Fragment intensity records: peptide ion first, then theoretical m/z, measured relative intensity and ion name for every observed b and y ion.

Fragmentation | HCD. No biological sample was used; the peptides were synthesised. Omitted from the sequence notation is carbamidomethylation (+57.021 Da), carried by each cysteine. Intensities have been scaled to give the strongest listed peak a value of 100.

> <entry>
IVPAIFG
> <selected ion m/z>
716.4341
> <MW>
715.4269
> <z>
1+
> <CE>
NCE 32
        Peak           MZ           RA   assignment
---------------------------------------------------
           1      213.160           20           b2
           2      223.108           20           y2
           3      310.213           10           b3
           4      336.192           29           y3
           5      381.250           29           b4
           6      407.229            4           y4
           7      494.334           12           b5
           8      504.282          100           y5
           9      603.350            2           y6
$$$$

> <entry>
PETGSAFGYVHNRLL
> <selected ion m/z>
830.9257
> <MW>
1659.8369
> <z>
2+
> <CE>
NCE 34
        Peak           MZ           RA   assignment
---------------------------------------------------
           1      227.103           97           b2
           2      328.150           33           b3
           3      385.172           10           b4
           4      401.287           13           y3
           5      472.204           10           b5
           6      486.275            4         y8^2
           7      515.330           41           y4
           8      543.241           10           b6
           9      559.809            7         y9^2
          10      595.327            5        y10^2
          11      638.844            4        y11^2
          12      652.389           68           y5
          13      667.354            4        y12^2
          14      690.309            4           b7
          15      708.836           11        b13^2
          16      717.878           14        y13^2
          17      747.331            3           b8
          18      751.457           43           y6
          19      765.378            5        b14^2
          20      782.399            5        y14^2
          21      910.394            2           b9
          22      914.521           25           y7
          23      971.542          100           y8
          24     1009.463            2          b10
          25     1118.611           89           y9
          26     1146.521            4          b11
          27     1189.648           43          y10
          28     1276.680           31          y11
          29     1333.701           50          y12
          30     1434.749           71          y13
          31     1563.791           19          y14
$$$$

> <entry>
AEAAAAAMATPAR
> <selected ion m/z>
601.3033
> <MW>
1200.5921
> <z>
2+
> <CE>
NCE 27
        Peak           MZ           RA   assignment
---------------------------------------------------
           1      175.119            7           y1
           2      201.087           42           b2
           3      272.124           51           b3
           4      343.161           35           b4
           5      343.209           27           y3
           6      414.198           37           b5
           7      430.226            3         y9^2
           8      444.257           39           y4
           9      485.235           33           b6
          10      515.294           52           y5
          11      556.273           24           b7
          12      646.334           81           y6
          13      687.313           13           b8
          14      717.371           97           y7
          15      758.350            8           b9
          16      788.408          100           y8
          17      859.445           75           y9
          18      930.483           32          y10
          19     1001.520           29          y11
$$$$

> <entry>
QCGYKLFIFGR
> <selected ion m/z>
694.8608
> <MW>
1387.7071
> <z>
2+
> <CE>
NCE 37
        Peak           MZ           RA   assignment
---------------------------------------------------
           1      175.119           46           y1
           2      232.140           16           y2
           3      289.096           13           b2
           4      346.118            8           b3
           5      379.209           40           y3
           6      440.774            3         y7^2
           7      492.293           37           y4
           8      630.832            7        y10^2
           9      639.361           88           y5
          10      752.445          100           y6
          11      880.540           54           y7
          12     1043.604           14           y8
          13     1100.625           53           y9
          14     1260.656            8          y10
$$$$

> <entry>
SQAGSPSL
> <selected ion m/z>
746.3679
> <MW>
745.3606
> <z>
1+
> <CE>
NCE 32
        Peak           MZ           RA   assignment
---------------------------------------------------
           1      132.102            1           y1
           2      216.098           36           b2
           3      219.134            6           y2
           4      287.135           11           b3
           5      316.187          100           y3
           6      344.156            4           b4
           7      403.219           11           y4
           8      431.188           12           b5
           9      528.241            2           b6
          10      531.277            6           y6
          11      615.273            4           b7
$$$$

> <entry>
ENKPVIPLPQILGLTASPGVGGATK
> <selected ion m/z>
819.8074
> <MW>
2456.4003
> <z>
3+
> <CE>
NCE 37
        Peak           MZ           RA   assignment
---------------------------------------------------
           1      147.113            5           y1
           2      244.093            2           b2
           3      248.160            8           y2
           4      319.198            4           y3
           5      343.695            4         y8^2
           6      372.188            3           b3
           7      376.219            9           y4
           8      389.727            4         b7^2
           9      433.241           38           y5
          10      469.241            4           b4
          11      494.795            4         b9^2
          12      532.309           12           y6
          13      558.824            3        b10^2
          14      568.309            2           b5
          15      589.330           11           y7
          16      615.366            3        b11^2
          17      681.393           18           b6
          18      686.383          100           y8
          19      773.415           39           y9
          20      778.446            7           b7
          21      844.452           26          y10
          22      891.530           28           b8
          23      945.500           29          y11
          24     1058.584            6          y12
          25     1115.605           28          y13
          26     1116.641           23          b10
          27     1228.690            8          y14
          28     1341.774            3          y15
$$$$

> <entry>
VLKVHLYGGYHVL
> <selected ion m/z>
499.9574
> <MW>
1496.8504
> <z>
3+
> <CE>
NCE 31
        Peak           MZ           RA   assignment
---------------------------------------------------
           1      132.102            8           y1
           2      213.160           41           b2
           3      231.170           35           y2
           4      289.195           10         b5^2
           5      341.255            9           b3
           6      345.737           15         b6^2
           7      368.229           24           y3
           8      404.703            5         y7^2
           9      427.268            7         b7^2
          10      440.323            6           b4
          11      484.290            7         b9^2
          12      529.775           41         y9^2
          13      531.293            4           y4
          14      565.821           31        b10^2
          15      577.382           39           b5
          16      579.309           26        y10^2
          17      588.314            8           y5
          18      634.351           86        b11^2
          19      643.356          100        y11^2
          20      645.336           53           y6
          21      690.466           11           b6
          22      699.898           78        y12^2
          23      808.399           50           y7
          24      921.483           18           y8
          25      967.572            5           b9
          26     1058.542           10           y9
          27     1130.636           15          b10
          28     1157.610            4          y10
$$$$

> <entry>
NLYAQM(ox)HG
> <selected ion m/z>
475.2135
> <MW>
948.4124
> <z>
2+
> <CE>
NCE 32
        Peak           MZ           RA   assignment
---------------------------------------------------
           1      213.098           62           y2
           2      228.134           42           b2
           3      280.118            2         y5^2
           4      360.134           34           y3
           5      361.650            8         y6^2
           6      391.198           21           b3
           7      488.192           17           y4
           8      559.229           75           y5
           9      722.293          100           y6
          10      835.377            3           y7
$$$$

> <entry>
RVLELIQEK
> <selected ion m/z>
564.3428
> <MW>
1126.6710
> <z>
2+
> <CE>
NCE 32
        Peak           MZ           RA   assignment
---------------------------------------------------
           1      147.113           40           y1
           2      256.177            2           b2
           3      259.153            3         y4^2
           4      276.155           37           y2
           5      306.197            3         b5^2
           6      362.739            7         b6^2
           7      369.261            5           b3
           8      404.214           17           y3
           9      426.769            2         b7^2
          10      491.290            3         b8^2
          11      498.303           32           b4
          12      517.298            8           y4
          13      611.388           84           b5
          14      630.382            7           y5
          15      724.472          100           b6
          16      759.425            3           y6
          17      852.530           63           b7
          18      872.509            3           y7
          19      971.577            3           y8
          20      981.573           39           b8
$$$$

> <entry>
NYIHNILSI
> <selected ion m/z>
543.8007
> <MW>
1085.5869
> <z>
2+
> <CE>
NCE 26
        Peak           MZ           RA   assignment
---------------------------------------------------
           1      132.102           28           y1
           2      219.134          100           y2
           3      278.114            8           b2
           4      321.653            3         b5^2
           5      332.218            5           y3
           6      378.195           10         b6^2
           7      391.198            3           b3
           8      434.737            4         b7^2
           9      528.257            8           b4
          10      642.299           21           b5
          11      696.404            3           y6
          12      755.383           78           b6
          13      809.488            8           y7
          14      868.468           70           b7
          15      955.500           18           b8
$$$$

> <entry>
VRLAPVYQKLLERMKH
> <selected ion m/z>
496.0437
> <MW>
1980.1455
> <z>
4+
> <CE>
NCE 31
        Peak           MZ           RA   assignment
---------------------------------------------------
           1      156.077          100           y1
           2      220.653            8         b4^2
           3      256.177            3           b2
           4      269.179           44         b5^2
           5      284.172            2           y2
           6      318.713            2         b6^2
           7      369.261            4           b3
           8      394.897            2         y9^3
           9      400.245            4         b7^2
          10      407.224            3         y6^2
          11      415.212            2           y3
          12      440.298           86           b4
          13      449.252           17        y10^3
          14      463.766           14         y7^2
          15      464.274            7         b8^2
          16      514.626            7        y12^3
          17      527.813           30         y8^2
          18      528.322           21         b9^2
          19      537.351            3           b5
          20      571.313            4           y4
          21      584.864            4        b10^2
          22      591.842           22         y9^2
          23      609.366           39        b15^3
          24      636.419           70           b6
          25      673.374           33        y10^2
          26      700.356            6           y5
          27      722.908            6        y11^2
          28      799.482           16           b7
          29      813.440            8           y6
          30      926.524            8           y7
          31      927.541           10           b8
          32     1054.619            4           y8
          33     1055.636            2           b9
$$$$

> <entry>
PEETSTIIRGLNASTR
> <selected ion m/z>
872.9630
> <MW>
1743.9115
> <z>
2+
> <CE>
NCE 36
        Peak           MZ           RA   assignment
---------------------------------------------------
           1      175.119          100           y1
           2      227.103           83           b2
           3      356.145           81           b3
           4      363.199            6           y3
           5      434.236            8           y4
           6      457.193           94           b4
           7      544.225            8           b5
           8      548.279           10           y5
           9      644.870            9        y12^2
          10      695.394           73        y13^2
          11      718.384           79           y7
          12      759.915           95        y14^2
          13      824.437           10        y15^2
          14     1311.690            9          b12
$$$$

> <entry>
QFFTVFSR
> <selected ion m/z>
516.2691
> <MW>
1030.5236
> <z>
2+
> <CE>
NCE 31
        Peak           MZ           RA   assignment
---------------------------------------------------
           1      175.119            9           y1
           2      262.151           13           y2
           3      276.134            9           b2
           4      378.706            2         y6^2
           5      409.219           63           y3
           6      423.203            4           b3
           7      508.288           47           y4
           8      609.336           70           y5
           9      756.404          100           y6
          10      903.472           11           y7
$$$$

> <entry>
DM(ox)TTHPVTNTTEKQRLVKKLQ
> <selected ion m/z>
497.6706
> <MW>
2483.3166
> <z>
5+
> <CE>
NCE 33
        Peak           MZ           RA   assignment
---------------------------------------------------
           1      147.076           74           y1
           2      260.160            9           y2
           3      263.070           22           b2
           4      301.616            4         b5^2
           5      350.142            3         b6^2
           6      364.117            3           b3
           7      380.924            8         y9^3
           8      388.255           10           y3
           9      423.938            3        y10^3
          10      457.621            4        y11^3
          11      491.303           13        y12^3
          12      506.835           15         y8^2
          13      516.350            4           y4
          14      529.318            9        y13^3
          15      563.000           43        y14^3
          16      570.882           25         y9^2
          17      596.023           16        y15^3
          18      628.374          100        y16^3
          19      635.404           43        y10^2
          20      674.060           10        y17^3
          21      685.928           26        y11^2
          22      736.451           14        y12^2
          23      793.473           10        y13^2
          24      843.997           19        y14^2
          25      893.531            7        y15^2
$$$$